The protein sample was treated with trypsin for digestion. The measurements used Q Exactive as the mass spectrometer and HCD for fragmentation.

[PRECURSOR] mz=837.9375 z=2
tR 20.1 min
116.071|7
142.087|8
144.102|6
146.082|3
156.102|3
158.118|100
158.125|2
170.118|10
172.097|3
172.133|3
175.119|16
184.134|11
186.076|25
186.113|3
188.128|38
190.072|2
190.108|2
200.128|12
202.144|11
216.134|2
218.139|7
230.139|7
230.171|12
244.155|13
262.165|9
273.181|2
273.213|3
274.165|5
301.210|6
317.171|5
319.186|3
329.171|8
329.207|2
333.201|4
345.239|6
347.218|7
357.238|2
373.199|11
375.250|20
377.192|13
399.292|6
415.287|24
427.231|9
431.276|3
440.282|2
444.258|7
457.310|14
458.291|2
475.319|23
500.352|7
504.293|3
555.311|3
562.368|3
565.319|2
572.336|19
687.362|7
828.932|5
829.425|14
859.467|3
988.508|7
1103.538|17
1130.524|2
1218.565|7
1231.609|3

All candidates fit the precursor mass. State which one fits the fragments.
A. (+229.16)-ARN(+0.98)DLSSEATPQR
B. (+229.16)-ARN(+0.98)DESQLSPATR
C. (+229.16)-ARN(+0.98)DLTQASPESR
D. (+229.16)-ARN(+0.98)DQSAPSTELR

B
Matched b and y fragment ions: 8 for A, 11 for B, 8 for C and 8 for D.

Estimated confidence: 0.99
Assignments: 175.119 -> y1; 230.171 -> intact tag; 273.213 -> a1; 301.210 -> b1; 427.231 -> y4-NH3; 440.282 -> b2-NH3; 444.258 -> y4; 457.310 -> b2; 555.311 -> b3-NH3; 572.336 -> b3; 687.362 -> b4; 828.932 -> precursor-H2O++; 829.425 -> precursor-NH3++; 859.467 -> y8; 988.508 -> y9; 1103.538 -> y10; 1218.565 -> y11; 1231.609 -> b9